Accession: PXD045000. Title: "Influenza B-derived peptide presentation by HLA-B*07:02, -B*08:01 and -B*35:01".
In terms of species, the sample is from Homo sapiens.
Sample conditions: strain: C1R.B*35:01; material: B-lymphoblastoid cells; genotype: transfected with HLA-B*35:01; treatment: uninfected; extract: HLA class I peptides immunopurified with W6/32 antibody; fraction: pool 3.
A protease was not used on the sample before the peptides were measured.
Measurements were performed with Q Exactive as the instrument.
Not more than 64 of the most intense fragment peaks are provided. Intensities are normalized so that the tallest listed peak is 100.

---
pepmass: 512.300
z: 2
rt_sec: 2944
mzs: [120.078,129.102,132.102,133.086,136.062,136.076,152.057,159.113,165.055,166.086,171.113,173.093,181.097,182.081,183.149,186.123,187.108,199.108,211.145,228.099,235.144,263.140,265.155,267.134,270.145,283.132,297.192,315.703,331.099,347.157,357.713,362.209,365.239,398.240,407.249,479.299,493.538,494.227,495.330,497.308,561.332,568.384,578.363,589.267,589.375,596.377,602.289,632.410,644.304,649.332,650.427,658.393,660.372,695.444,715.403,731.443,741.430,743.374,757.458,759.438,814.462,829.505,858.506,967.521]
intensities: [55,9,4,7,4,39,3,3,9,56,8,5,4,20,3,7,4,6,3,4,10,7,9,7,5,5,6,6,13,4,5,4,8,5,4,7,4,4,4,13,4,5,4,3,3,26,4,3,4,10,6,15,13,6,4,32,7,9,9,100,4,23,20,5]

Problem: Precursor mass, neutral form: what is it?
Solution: 1022.585 Da [(m/z − 1.00728) × 2].

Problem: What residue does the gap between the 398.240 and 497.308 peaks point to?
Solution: They sit 99.068 apart, and that matches valine (V) (residue mass 99.068).

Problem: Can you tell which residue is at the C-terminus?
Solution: It is phenylalanine (F).

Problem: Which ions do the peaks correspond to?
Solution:
b7 759.44
y1 166.09
imm(Y) 136.08
a7 731.44
b6 596.38
b8 858.51
int(PAKVVY) 658.39
b5 497.31
int(VY-28) 235.14
y2 265.16
a2 171.11
int(VY) 263.14
b7-18 741.43
b5-18 479.30
b2 199.11
int(PAK) 297.19
b3 270.15
a6 568.38
b4 398.24
int(VVY) 362.21
int(PAKVV) 495.33
b2-18 181.10
b6-18 578.36

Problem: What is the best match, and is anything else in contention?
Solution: TPAKVVYVF
Estimated confidence: 99%

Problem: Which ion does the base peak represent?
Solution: What appears at m/z 759.438 is b7, namely the first 7 residues (TPAKVVY), charge 1+.

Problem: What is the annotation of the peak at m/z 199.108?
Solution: The signal at m/z 199.108 corresponds to b2, namely the first 2 residues (TP), charge 1+.

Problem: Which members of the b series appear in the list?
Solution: b2, b3, b4, b5, b6, b7 and b8.